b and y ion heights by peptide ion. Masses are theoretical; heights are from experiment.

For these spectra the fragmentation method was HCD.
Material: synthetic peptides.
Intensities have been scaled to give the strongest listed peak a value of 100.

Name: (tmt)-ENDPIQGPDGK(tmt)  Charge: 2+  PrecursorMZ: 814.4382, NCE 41
359.213	21 [b1+]
376.276	6 [y1+]
433.297	62 [y2+]
473.256	19 [b2+]
548.324	2 [y3+]
588.283	100 [b3+]
645.377	14 [y4+]
685.335	11 [b4+]
702.398	32 [y5+]
798.419	9 [b5+]
830.457	6 [y6+]
926.478	7 [b6+]
943.541	3 [y7+]
983.500	3 [b7+]
1040.594	15 [y8+]
1195.579	2 [b9+]

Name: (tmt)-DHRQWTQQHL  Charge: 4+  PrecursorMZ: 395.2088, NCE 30
132.102	13 [y1+]
213.457	3 [b3+++]
241.632	6 [b2++]
256.143	3 [b4+++]
269.161	45 [y2+]
313.666	2 [y5++]
318.170	20 [b5+++]
319.682	26 [b3++]
345.197	100 [b1+]
351.852	9 [b6+++]
383.712	36 [b4++]
397.219	9 [y3+]
411.879	6 [y9+++]
476.751	27 [b5++]
482.256	2 [b2+]
525.278	12 [y4+]
527.275	25 [b6++]
548.786	4 [y8++]
591.304	22 [b7++]
626.326	8 [y5+]
655.334	23 [b8++]
1181.601	1 [b7+]

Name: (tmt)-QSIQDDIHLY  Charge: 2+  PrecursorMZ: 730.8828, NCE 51
182.081	3 [y1+]
358.229	68 [b1+]
432.224	2 [y3+]
445.261	100 [b2+]
558.345	34 [b3+]
686.403	14 [b4+]
801.430	31 [b5+]
916.457	59 [b6+]

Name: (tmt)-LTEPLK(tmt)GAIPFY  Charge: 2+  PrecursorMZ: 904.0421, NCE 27
329.150	2 [y2+]
343.254	4 [b1+]
426.202	16 [y3+]
444.302	2 [b2+]
539.286	2 [y4+]
570.873	4 [b6++]
573.345	8 [b3+]
599.384	2 [b7++]
634.903	19 [b8++]
691.445	100 [b9++]
739.971	3 [b10++]
783.481	1 [b5+]
813.505	12 [b11++]
1024.603	1 [y7+]
1234.740	6 [y9+]
1268.798	5 [b8+]
1363.782	1 [y10+]
1381.882	17 [b9+]
1464.830	2 [y11+]

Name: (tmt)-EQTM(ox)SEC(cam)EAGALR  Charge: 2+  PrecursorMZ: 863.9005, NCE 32
175.119	80 [y1+]
288.203	8 [y2+]
359.213	94 [b1+]
416.262	14 [y4+]
487.299	100 [y5+]
588.319	40 [b3+]
616.341	11 [y6+]
684.798	10 [y12++]
735.354	17 [b4+]
776.372	43 [y7+]
822.386	11 [b5+]
905.415	23 [y8+]
951.429	27 [b6+]
992.447	46 [y9+]
1111.460	10 [b7+]
1139.482	8 [y10+]
1240.502	37 [b8+]
1311.539	12 [b9+]
1368.588	22 [y12+]
1439.598	14 [b11+]
1552.682	15 [b12+]

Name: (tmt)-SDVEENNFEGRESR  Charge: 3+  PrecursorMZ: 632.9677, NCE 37
175.119	32 [y1+]
262.151	100 [y2+]
274.151	2 [y4++]
302.662	50 [y5++]
317.202	8 [b1+]
367.183	4 [y6++]
391.194	12 [y3+]
432.229	63 [b2+]
440.717	8 [y7++]
497.739	7 [y8++]
531.298	49 [b3+]
554.760	36 [y9++]
604.316	9 [y5+]
619.281	28 [y10++]
660.340	57 [b4+]
683.803	6 [y11++]
733.337	40 [y12++]
753.855	13 [b11++]
789.383	30 [b5+]
790.850	7 [y13++]
818.376	21 [b12++]
861.892	15 [b13++]
880.427	2 [y7+]
903.426	15 [b6+]
1017.469	11 [b7+]
1108.513	1 [y9+]
1164.537	2 [b8+]
1293.580	3 [b9+]
1350.601	2 [b10+]

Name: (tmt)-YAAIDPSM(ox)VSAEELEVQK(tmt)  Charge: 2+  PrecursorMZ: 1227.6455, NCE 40
376.276	34 [y1+]
393.234	41 [b1+]
464.271	56 [b2+]
504.334	29 [y2+]
535.308	70 [b3+]
603.403	24 [y3+]
648.392	24 [b4+]
732.445	13 [y4+]
763.419	100 [b5+]
845.529	11 [y5+]
947.504	7 [b7+]
974.572	8 [y6+]
1103.615	7 [y7+]
1174.652	6 [y8+]
1261.684	10 [y9+]
1360.752	4 [y10+]

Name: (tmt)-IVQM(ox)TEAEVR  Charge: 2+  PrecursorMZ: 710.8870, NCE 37
175.119	56 [y1+]
274.187	100 [y2+]
343.254	69 [b1+]
403.230	3 [y3+]
442.323	41 [b2+]
474.267	32 [y4+]
570.381	34 [b3+]
603.310	31 [y5+]
704.357	14 [y6+]
717.417	5 [b4+]
818.464	3 [b5+]
851.393	2 [y7+]
947.507	6 [b6+]
979.451	4 [y8+]
1018.544	4 [b7+]
1078.520	5 [y9+]
1147.587	7 [b8+]
1246.655	3 [b9+]

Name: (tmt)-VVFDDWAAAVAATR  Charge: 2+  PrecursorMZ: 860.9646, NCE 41
175.119	43 [y1+]
276.167	7 [y2+]
329.239	100 [b1+]
347.204	7 [y3+]
418.241	12 [y4+]
428.307	37 [b2+]
517.309	5 [y5+]
575.375	9 [b3+]
588.346	6 [y6+]
659.383	7 [y7+]
690.402	17 [b4+]
730.421	8 [y8+]
805.429	40 [b5+]
916.500	40 [y9+]
991.509	7 [b6+]
1031.527	18 [y10+]
1062.546	6 [b7+]
1133.583	5 [b8+]
1146.554	5 [y11+]
1204.620	4 [b9+]
1293.622	6 [y12+]
1392.691	6 [y13+]

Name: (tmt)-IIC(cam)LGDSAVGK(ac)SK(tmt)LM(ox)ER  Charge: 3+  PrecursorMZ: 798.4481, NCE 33
175.119	67 [y1+]
304.162	10 [y2+]
343.254	100 [b1+]
451.197	5 [y3+]
456.338	56 [b2+]
504.789	4 [y6++]
616.369	34 [b3+]
618.353	18 [y8++]
667.887	8 [y9++]
703.405	5 [y10++]
729.453	23 [b4+]
746.921	100 [y11++]
786.474	11 [b5+]
832.946	19 [y13++]
889.488	9 [y14++]
901.501	76 [b6+]
915.532	19 [b13++]
969.503	18 [y15++]
972.074	13 [b14++]
988.534	14 [b7+]
1008.571	9 [y6+]
1026.045	35 [y16++]
1059.571	25 [b8+]
1110.113	15 [b16++]
1158.639	14 [b9+]
1235.698	9 [y8+]

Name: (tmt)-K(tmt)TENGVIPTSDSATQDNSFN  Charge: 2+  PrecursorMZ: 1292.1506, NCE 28
280.129	3 [y2+]
587.428	7 [b1+]
596.231	2 [y5+]
688.476	3 [b2+]
724.290	5 [y6+]
743.438	2 [b10++]
800.951	9 [b11++]
817.518	5 [b3+]
825.337	6 [y7+]
879.986	5 [b13++]
896.374	2 [y8+]
930.509	6 [b14++]
931.561	7 [b4+]
983.406	6 [y9+]
988.583	3 [b5+]
994.539	7 [b15++]
1052.052	23 [b16++]
1087.651	27 [b6+]
1109.074	9 [b17++]
1152.590	12 [b18++]
1200.735	100 [b7+]
1226.124	9 [b19++]
1383.566	32 [y13+]
1398.836	3 [b9+]
1485.868	3 [b10+]
1496.650	3 [y14+]
1600.895	5 [b11+]

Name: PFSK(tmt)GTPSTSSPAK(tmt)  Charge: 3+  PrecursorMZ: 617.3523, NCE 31
245.128	7 [b2+]
272.686	28 [y3++]
316.202	6 [y4++]
332.160	4 [b3+]
345.213	9 [b4++]
373.724	4 [b5++]
376.276	20 [y1+]
424.247	15 [b6++]
447.313	16 [y2+]
472.774	4 [b7++]
502.285	23 [y8++]
516.290	2 [b8++]
544.366	100 [y3+]
552.809	3 [y9++]
566.814	5 [b9++]
610.330	6 [b10++]
631.398	33 [y4+]
653.846	7 [b11++]
689.418	6 [b4+]
718.430	36 [y5+]
746.440	5 [b5+]
759.948	5 [y11++]
803.464	22 [y12++]
819.477	24 [y6+]
847.488	42 [b6+]
876.998	4 [y13++]
906.509	9 [y7+]
1003.562	50 [y8+]
1031.572	2 [b8+]
1161.631	2 [y10+]
1219.652	2 [b10+]
1306.684	5 [b11+]